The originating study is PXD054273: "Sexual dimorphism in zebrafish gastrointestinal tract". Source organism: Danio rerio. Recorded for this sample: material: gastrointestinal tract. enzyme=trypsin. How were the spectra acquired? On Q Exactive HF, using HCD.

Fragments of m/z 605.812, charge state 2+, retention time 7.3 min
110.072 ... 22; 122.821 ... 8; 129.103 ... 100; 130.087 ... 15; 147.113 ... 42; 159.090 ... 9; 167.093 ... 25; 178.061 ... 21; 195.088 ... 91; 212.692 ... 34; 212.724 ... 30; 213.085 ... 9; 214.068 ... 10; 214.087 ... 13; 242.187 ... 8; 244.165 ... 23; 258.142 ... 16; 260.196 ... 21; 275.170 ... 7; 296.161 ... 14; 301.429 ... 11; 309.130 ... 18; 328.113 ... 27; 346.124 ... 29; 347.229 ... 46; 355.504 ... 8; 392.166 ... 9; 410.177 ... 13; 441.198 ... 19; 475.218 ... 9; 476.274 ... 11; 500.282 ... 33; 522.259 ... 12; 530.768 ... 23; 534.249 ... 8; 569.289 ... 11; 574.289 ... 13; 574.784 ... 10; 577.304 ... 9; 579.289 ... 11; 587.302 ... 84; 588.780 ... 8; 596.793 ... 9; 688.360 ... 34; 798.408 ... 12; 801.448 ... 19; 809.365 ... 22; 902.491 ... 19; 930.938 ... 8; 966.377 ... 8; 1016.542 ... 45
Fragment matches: 147.113 y1 +K, 275.170 y2 +Q, 500.282 y4 +PQ, 688.360 y6 +TS, 801.448 y7 +I, 902.491 y8 +T, 1016.542 y9 +N, 577.304 y10^2 +H, 195.088 b2 +GH, 309.130 b3 +N, 410.177 b4 +T, 129.103 y1-18, 130.087 y1-17, 258.142 y2-17, 392.166 b4-18, 167.093 a2, 110.072 H immonium
Likeliest peptide: GHNTITSPQQK
Confidence: 99%
Calculated mass: 1209.6102 Da
Matched intensity: 46%
Bonds covered: 8 of 10
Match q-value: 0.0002
From protein: Polypeptide N-acetylgalactosaminyltransferase (galnt3, A0A8M9PT54)
Location: 573-583
Organism: Danio rerio
Residues whose order the peaks leave open: T6-S7, P8-Q9